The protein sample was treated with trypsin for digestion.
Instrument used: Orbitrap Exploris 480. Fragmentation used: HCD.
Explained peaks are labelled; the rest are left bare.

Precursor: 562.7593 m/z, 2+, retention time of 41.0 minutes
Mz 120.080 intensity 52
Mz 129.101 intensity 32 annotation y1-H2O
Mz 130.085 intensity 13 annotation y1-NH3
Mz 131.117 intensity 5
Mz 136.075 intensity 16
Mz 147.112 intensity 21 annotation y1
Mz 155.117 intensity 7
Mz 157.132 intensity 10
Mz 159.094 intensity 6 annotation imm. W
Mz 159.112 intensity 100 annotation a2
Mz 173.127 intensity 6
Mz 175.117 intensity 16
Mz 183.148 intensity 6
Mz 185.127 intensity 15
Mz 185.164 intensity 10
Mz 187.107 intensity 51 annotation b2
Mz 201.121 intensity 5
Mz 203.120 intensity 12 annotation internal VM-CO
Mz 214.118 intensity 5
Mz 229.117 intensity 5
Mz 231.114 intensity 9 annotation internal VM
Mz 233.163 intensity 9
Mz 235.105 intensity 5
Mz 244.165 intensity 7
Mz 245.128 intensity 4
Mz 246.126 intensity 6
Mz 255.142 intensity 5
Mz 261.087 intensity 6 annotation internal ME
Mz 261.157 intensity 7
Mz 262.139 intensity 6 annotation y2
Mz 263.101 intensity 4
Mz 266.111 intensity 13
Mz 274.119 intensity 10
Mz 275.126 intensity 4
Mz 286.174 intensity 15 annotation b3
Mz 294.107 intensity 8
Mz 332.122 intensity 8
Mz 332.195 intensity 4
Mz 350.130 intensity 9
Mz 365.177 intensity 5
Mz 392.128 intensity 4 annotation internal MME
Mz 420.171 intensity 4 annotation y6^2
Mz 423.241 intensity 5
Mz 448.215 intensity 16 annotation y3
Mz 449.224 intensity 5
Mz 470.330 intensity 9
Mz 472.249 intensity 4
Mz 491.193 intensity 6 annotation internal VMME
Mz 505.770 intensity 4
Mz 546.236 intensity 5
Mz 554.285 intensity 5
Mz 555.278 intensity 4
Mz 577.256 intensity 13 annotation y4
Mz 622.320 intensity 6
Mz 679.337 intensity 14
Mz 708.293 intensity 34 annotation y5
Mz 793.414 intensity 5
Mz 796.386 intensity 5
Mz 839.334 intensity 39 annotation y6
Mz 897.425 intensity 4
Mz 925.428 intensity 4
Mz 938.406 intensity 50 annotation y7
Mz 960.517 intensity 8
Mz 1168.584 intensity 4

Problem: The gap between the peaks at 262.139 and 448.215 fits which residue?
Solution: The gap amounts to 186.076; the matching residue is tryptophan (W) at residue mass 186.079.

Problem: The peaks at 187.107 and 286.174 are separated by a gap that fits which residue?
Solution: Observed difference: 99.067. Matching residue: valine (V). Residue mass: 99.068.

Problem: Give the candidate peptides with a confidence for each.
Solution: SVVMMEWDK [99%]

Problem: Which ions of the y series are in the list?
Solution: y1, y2, y3, y4, y5, y6 and y7.

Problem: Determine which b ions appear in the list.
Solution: b2 and b3.